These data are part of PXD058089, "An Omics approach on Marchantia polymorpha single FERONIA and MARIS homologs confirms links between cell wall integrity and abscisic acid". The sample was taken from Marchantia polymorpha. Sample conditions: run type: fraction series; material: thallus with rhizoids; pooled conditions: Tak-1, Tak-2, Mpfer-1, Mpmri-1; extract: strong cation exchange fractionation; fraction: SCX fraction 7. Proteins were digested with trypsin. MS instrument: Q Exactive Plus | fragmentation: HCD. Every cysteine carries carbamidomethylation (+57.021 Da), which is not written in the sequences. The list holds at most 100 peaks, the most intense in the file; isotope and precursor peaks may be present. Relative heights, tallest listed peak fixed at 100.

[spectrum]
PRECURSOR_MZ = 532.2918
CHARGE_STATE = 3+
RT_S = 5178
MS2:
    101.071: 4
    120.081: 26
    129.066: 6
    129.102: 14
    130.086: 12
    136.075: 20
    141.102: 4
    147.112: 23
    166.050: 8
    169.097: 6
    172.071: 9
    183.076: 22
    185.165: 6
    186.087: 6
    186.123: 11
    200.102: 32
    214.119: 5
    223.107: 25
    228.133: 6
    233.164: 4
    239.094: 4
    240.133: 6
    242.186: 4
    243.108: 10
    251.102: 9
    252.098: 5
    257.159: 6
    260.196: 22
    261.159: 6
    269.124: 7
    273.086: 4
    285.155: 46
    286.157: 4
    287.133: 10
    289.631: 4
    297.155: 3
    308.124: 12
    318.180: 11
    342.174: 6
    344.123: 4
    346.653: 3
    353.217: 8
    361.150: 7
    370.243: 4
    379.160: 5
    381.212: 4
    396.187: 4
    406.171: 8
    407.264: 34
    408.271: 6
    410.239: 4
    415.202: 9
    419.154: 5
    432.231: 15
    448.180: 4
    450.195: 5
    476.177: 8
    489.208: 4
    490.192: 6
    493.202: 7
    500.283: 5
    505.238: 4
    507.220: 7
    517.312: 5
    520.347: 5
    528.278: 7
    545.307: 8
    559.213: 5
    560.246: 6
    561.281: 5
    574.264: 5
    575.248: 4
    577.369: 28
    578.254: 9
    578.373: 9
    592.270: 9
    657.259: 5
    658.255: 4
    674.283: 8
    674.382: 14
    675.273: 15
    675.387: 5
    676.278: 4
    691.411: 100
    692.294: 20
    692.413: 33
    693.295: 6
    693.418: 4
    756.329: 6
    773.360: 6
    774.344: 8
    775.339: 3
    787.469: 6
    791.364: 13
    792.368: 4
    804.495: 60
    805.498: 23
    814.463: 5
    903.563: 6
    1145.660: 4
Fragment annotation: 147.112: y1 +K, 260.196: y2 +L, 407.264: y3 +F, 520.347: y4 +L, 577.369: y5 +G, 691.411: y6 +N, 804.495: y7 +I, 903.563: y8 +V, 1145.660: y11 +GAN, 200.102: b2 +AQ, 287.133: b3 +S, 450.195: b4 +Y, 507.220: b5 +G, 578.254: b6 +A, 692.294: b7 +N, 791.364: b8 +V, 129.102: y1-H2O, 130.086: y1-NH3, 242.186: y2-H2O, 674.382: y6-NH3, 787.469: y7-NH3, 183.076: b2-NH3, 269.124: b3-H2O, 489.208: b5-H2O, 490.192: b5-NH3, 560.246: b6-H2O, 674.283: b7-H2O, 675.273: b7-NH3, 773.360: b8-H2O, 774.344: b8-NH3, 129.066: int. GA, 172.071: int. NG, 186.087: int. AN, 186.123: int. NV-CO, 214.119: int. NV, 223.107: int. SY-CO, 228.133: int. IN, 233.164: int. LF-CO, 243.108: int. GAN, 251.102: int. SY, 261.159: int. LF, 285.155: int. ANV, 308.124: int. SYG, 318.180: int. GLF, 342.174: int. GANV, 361.150: int. QSY-H2O, 379.160: int. QSY, 406.171: int. YGAN, 101.071: imm(Q), 120.081: imm(F), 136.075: imm(Y), 286.157: int. ANV isotope, 408.271: y3 isotope, 578.373: y5 isotope, 675.387: y6-NH3 isotope, 676.278: b7-NH3 isotope, 692.413: y6 isotope, 693.295: b7 isotope, 693.418: y6 2nd isotope, 792.368: b8 isotope, 805.498: y7 isotope
ID: AQSYGANVINGLFLK
Match probability: 0.99
Elemental formula: C73H115N19O21 | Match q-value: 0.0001 | Observed mass: 1593.854 Da | Residues whose order the peaks leave open: A1-Q2